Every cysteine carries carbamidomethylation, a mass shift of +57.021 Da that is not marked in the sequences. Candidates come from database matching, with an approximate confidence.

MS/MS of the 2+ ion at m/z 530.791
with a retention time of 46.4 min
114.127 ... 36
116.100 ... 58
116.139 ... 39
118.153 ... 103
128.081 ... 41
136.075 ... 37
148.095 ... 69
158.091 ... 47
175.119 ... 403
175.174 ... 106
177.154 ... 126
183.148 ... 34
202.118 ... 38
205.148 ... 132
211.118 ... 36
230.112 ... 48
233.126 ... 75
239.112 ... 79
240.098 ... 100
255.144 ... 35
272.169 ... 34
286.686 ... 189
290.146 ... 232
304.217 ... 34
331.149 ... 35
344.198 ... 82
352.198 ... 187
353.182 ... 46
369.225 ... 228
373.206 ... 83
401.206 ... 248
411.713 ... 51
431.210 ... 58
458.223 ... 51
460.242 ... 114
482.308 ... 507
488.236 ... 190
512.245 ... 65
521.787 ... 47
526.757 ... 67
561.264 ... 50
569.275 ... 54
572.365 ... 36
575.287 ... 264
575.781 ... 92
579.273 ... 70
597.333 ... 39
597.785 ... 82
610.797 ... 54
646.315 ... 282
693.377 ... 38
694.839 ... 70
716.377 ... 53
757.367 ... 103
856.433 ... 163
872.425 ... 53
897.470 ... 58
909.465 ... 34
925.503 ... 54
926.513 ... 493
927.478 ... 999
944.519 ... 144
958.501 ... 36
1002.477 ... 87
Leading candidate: [Dimethyl:2H(4)]-TAVCDIPPR, high
Calculated mass: 1059.5685 Da | Cleavages seen: 8 of 8 | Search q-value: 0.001 | Precursor neutral mass: 1059.567 Da
Peaks accounted for:
y1 +R 175.119
y2 +P 272.169
y3 +P 369.225
y4 +I 482.308
y5 +D 597.333
y6 +C 757.367
y7 +V 856.433
y8 +A 927.478
b2 +[Dimethyl:2H(4)]-TA 205.148
b3 +V 304.217
b5 +CD 579.273
y1-NH3 158.091
y2-NH3 255.144
y3-NH3 352.198
y8-H2O 909.465
b5-H2O 561.264
a2 177.154
precursor-H2O++ 521.787

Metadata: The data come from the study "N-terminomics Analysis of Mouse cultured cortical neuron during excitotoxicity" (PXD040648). The sample was prepared from Mus musculus. RIPA lysates, acetone precipitation, reduction/alkylation, light/heavy formaldehyde dimethylation, 1:1 mixing, trypsin digestion, polyglycerol-aldehyde negative selection of N-terminal peptides (TAILS), SDB-RPS desalting, fractionation, LC-MS/MS on LTQ-Orbitrap. Sample conditions: strain: C57BL/6; material: primary cortical neurons (embryonic, 7 days in vitro); medium: neurobasal medium with B27; extract: N-terminal peptide enrichment (TAILS); fraction: fraction 1. The digestion used trypsin. Tandem mass spectra were obtained on LTQ Orbitrap by means of HCD fragmentation.